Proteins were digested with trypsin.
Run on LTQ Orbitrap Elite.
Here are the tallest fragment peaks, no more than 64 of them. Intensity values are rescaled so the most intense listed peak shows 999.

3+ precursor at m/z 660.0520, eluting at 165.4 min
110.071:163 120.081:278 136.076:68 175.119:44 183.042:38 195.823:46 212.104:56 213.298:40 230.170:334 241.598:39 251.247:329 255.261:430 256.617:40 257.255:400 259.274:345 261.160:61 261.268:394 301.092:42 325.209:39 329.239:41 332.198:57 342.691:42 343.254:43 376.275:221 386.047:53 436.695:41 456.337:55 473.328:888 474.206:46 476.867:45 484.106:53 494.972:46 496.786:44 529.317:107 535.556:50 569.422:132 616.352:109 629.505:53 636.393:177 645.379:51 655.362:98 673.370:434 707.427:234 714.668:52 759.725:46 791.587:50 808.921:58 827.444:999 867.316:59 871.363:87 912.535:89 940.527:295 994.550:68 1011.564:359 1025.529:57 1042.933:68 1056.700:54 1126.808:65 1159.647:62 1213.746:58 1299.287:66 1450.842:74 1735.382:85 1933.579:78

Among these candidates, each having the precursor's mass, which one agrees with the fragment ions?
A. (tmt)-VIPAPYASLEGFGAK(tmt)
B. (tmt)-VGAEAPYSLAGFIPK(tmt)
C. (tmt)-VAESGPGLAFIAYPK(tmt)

Result: C, (tmt)-VAESGPGLAFIAYPK(tmt). b and y ions with a match: 2 for A, 3 for B and 11 for C.

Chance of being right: 0.99
Ions assigned: imm F 120.08, imm Y 136.08, internal-GPG 212.10, whole tag 230.17, internal-FI 261.16, b1 329.24, internal-LAF 332.20, y1 376.28, y2 473.33, b3 529.32, b4 616.35, y3 636.39, a5 645.38, b5-H2O 655.36, b5 673.37, y4 707.43, b7 827.44, a8 912.54, b8 940.53, b9 1011.56